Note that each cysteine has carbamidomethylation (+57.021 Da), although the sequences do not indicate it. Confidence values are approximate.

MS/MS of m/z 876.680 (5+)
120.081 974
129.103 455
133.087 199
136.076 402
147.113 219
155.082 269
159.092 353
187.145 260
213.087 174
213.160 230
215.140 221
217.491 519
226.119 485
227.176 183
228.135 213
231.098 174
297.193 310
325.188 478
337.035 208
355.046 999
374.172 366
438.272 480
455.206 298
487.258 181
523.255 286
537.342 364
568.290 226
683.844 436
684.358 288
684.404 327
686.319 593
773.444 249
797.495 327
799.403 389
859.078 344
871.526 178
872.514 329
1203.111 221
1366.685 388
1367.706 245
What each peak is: 120.081: immonium F, 129.103: y1-H2O, 136.076: immonium Y, 147.113: y1, 159.092: immonium W, 213.087: b2-H2O, 226.119: PGA internal, 228.135: GAV internal, 231.098: b2, 325.188: VPGA internal, 374.172: PFE internal, 438.272: PGAVL internal, 455.206: PGWN internal, 487.258: PFEL internal, 523.255: y4, 537.342: PGAVLV internal, 568.290: PGWNL internal, 683.844: y11^2+, 686.319: y5, 799.403: y6, 1366.685: y11
Sequence: ETPFELIEALLKYIETLNVPGAVLVFLPGWNLIYTM[Oxidation]QK
Conf.: 0.60

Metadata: Taxonomy: Homo sapiens. Sample conditions: strain: U2OS; material: cells; treatment: MG132 (proteasome inhibitor); dose: 10 µM; time: 4 h; medium: DMEM with 10% fetal bovine serum; extract: diGly (K-ε-GG) antibody enrichment; fraction: pool P2. Digest: trypsin. The spectra come from Q Exactive, and fragmentation was by HCD.